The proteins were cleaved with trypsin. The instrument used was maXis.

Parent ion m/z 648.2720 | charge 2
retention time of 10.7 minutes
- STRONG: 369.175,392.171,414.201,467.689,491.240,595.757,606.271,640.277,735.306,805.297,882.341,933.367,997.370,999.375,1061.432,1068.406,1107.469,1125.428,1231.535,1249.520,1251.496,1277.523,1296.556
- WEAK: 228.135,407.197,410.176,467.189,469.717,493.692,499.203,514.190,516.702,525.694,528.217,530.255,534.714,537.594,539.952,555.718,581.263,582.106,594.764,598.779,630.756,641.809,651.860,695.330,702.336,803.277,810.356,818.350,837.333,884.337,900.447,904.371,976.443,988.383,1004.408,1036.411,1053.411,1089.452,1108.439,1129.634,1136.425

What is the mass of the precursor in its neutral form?
1294.529 Da; that is (m/z − 1.00728) times 2.

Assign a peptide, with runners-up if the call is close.
[Carbamidomethyl]-LGADM[Oxidation]EDVC[Carbamidomethyl]GR
How sure: 85%
Could also be: none found

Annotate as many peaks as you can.
228.135 (b2); 392.171 (y3); 414.201 (b4); 491.240 (y4); 525.694 (y9-H2O²⁺); 534.714 (y9²⁺); 606.271 (y5); 735.306 (y6); 805.297 (b7); 818.350 (y7-CH4SO); 882.341 (y7); 904.371 (b8); 933.367 (y8-CH4SO); 997.370 (y8); 1004.408 (y9-CH4SO); 1061.432 (y10-CH4SO); 1068.406 (y9); 1125.428 (y10)

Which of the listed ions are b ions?
b2, b4, b7 and b8.